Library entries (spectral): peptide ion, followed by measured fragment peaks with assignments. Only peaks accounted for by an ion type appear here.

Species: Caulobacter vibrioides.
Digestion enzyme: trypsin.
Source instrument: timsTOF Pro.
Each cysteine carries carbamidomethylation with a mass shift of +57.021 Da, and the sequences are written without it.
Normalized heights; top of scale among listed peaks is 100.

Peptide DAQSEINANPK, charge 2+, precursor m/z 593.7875
315.130 / 3 b3
341.183 / 3 y3-NH3
358.204 / 3 y3
402.161 / 3 b4
429.245 / 3 y4
491.750 / 20 y9-H2O^2
500.756 / 6 y9^2
513.189 / 2 b5-H2O
543.290 / 26 y5
584.783 / 3 prec-H2O^2
585.283 / 3 prec-H2O^2 M+1
644.287 / 5 b6
656.371 / 30 y6
740.312 / 3 b7-H2O
785.416 / 19 y7
872.442 / 100 y8
983.477 / 16 y9-NH3
Confidence: 99%

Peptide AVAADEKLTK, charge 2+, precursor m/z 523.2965
248.160 / 3 y2
361.246 / 3 y3
428.214 / 3 b5
438.245 / 13 y8^2
487.779 / 5 y9^2
489.338 / 2 y4
618.380 / 9 y5
733.408 / 13 y6
786.429 / 4 y7-H2O
804.438 / 17 y7
875.477 / 100 y8
Confidence: 99%

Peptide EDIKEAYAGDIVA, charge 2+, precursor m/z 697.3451
451.716 / 6 b8-H2O^2
486.258 / 4 b4
537.736 / 13 b10-H2O^2
546.741 / 16 b10^2
597.289 / 3 b5-H2O
615.296 / 5 b5
652.812 / 2 b12^2
668.316 / 8 b6-H2O
686.331 / 5 b6
708.351 / 4 y7
831.384 / 13 b7-H2O
902.417 / 4 b8-H2O
920.420 / 3 b8
977.448 / 10 b9
1074.467 / 11 b10-H2O
1092.477 / 100 b10
1187.560 / 8 b11-H2O
1205.570 / 37 b11
Confidence: 99%

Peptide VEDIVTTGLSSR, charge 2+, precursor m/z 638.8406
201.123 / 6 a2
245.075 / 2 ED internal
344.144 / 36 b3
349.180 / 4 y3
429.232 / 37 a4
439.216 / 5 b4-H2O
457.229 / 3 b4
519.291 / 6 y5
538.287 / 3 b5-H2O
556.295 / 3 b5
620.333 / 27 y6
703.368 / 6 y7-H2O
721.380 / 100 y7
802.445 / 3 y8-H2O
803.425 / 3 y8-NH3
803.448 / 3 y8-H2O M+1
815.423 / 4 b8
820.452 / 60 y8
933.532 / 8 y9
1048.562 / 20 y10
Confidence: 99%

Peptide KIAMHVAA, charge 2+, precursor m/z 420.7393
282.649 / 7 b5-NH3^2
291.165 / 8 b5^2
340.143 / 41 AMH internal
368.178 / 9 MHV internal
439.210 / 58 AMHV internal
528.260 / 8 y5
563.315 / 5 b5-H2O
564.295 / 57 b5-NH3
581.322 / 100 b5
599.298 / 34 y6
680.390 / 36 b6
712.383 / 18 y7
751.422 / 23 b7
Confidence: 99%